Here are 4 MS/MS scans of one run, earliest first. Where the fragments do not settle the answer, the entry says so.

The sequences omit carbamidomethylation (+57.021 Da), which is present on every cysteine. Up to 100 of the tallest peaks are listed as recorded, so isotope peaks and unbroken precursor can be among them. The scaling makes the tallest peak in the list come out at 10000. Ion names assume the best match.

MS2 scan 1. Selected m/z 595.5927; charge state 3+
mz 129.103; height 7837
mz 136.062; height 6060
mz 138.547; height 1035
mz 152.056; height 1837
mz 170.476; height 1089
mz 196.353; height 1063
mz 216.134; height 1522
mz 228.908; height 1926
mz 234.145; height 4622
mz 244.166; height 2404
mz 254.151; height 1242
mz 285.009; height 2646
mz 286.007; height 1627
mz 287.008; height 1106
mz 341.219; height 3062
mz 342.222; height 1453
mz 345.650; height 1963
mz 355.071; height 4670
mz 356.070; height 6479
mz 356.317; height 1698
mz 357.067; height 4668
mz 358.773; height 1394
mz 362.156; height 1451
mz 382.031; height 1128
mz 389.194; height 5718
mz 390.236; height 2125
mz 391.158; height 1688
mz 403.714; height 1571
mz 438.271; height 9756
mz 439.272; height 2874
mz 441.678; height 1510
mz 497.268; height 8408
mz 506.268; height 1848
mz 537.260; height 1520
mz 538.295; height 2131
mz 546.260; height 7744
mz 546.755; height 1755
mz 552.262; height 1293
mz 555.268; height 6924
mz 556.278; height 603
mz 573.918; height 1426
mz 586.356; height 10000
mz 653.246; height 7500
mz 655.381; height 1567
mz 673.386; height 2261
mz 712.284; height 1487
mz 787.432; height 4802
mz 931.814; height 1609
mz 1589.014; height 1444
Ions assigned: 234.145: y2 | 390.236: y4 | 586.356: y6 | 673.386: y7 | 787.432: y8 | 129.103: y1-H2O | 216.134: y2-H2O | 655.381: y7-H2O | 712.284: b7-H3PO4 | 254.151: internal PVG
Match: S[Phospho]PGRGDCSTNSPVGVSK
Chance of being right: 0.90
Precursor mass error: +0.1 ppm; Intensity explained: 24%; Backbone bonds with an ion: 5 of 16; Order taken from the database: S1-T9, P12-V13, G14-V15, S16-K17

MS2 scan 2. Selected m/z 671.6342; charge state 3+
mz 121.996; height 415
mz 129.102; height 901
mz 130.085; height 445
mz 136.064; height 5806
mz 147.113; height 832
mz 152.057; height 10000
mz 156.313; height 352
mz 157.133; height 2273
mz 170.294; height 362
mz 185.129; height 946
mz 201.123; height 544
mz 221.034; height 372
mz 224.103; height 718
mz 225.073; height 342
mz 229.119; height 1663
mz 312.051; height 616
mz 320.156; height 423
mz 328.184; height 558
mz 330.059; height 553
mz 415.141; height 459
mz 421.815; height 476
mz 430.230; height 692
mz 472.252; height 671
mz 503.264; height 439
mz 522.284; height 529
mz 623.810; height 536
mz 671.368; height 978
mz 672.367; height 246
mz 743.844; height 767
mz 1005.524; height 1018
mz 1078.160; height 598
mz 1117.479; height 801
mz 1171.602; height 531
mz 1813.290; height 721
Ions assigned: 147.113: y1 | 522.284: y4 | 1005.524: y8 | 503.264: y8++ | 185.129: b2 | 129.102: y1-H2O | 130.085: y1-NH3 | 1171.602: y10-H3PO4 | 157.133: a2
Match: LADSGDGAGPS[Phospho]PEEKDFLK
Chance of being right: 0.55
Close rivals: LADS[Phospho]GDGAGPSPEEKDFLK (0.30)

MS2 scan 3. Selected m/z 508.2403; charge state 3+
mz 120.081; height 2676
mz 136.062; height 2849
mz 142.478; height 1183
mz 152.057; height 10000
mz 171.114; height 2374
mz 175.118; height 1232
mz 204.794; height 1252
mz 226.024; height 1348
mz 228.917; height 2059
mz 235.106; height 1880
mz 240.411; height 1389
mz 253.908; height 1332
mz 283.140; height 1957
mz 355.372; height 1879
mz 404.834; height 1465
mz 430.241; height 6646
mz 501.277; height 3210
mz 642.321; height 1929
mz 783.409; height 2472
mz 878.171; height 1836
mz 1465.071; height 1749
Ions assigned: 175.118: y1 | 430.241: y4 | 501.277: y5 | 783.409: y8 | 235.106: b2 | 642.321: b6-H3PO4 | 283.140: internal QPG | 120.081: imm. F
Match: SFS[Phospho]PLQPGQAPTGR
Chance of being right: 0.85
Precursor mass error: +0.9 ppm; Intensity explained: 42%; Backbone bonds with an ion: 5 of 13; Order taken from the database: S1-F2, S3-Q6, P7-Q9, P11-G13

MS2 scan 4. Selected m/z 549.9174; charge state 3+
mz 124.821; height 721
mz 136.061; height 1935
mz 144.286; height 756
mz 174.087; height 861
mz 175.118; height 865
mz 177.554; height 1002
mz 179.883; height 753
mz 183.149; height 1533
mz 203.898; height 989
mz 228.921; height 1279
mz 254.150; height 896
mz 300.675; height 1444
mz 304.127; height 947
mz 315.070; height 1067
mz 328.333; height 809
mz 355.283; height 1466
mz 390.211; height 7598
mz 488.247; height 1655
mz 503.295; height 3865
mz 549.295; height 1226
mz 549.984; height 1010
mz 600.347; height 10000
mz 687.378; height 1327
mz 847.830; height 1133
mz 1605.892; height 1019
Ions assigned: 175.118: y1 | 390.211: y3 | 503.295: y4 | 600.347: y5 | 300.675: y5++ | 687.378: y6 | 488.247: y9++ | 315.070: b2 | 304.127: b3-H3PO4
Match: S[Phospho]FSLASSSNSPISQR
Chance of being right: 0.45
Close rivals: SFS[Phospho]LASSSNSPISQR (0.30); SFSLAS[Phospho]SSNSPISQR (0.05); SFSLASS[Phospho]SNSPISQR (0.05)

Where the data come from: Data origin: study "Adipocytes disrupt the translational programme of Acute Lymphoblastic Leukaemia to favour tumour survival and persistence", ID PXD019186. organism=Homo sapiens. The study asks how bone marrow adipocytes change the signalling of acute lymphoblastic leukaemia cells. Nalm-6 cells were co-cultured with 3T3-L1 adipocytes or pre-adipocytes for 24 or 72 h, then profiled by label-free phosphoproteomics. There were two biological replicates per condition, each injected twice. Conditions of this sample: strain: Nalm-6; material: leukaemia cells isolated from co-culture; health: acute lymphoblastic leukaemia; medium: RPMI 1640 with 10% FBS; extract: phosphopeptides (TiO2 enrichment). The protease used was trypsin. Mass spectrometer used: Q Exactive.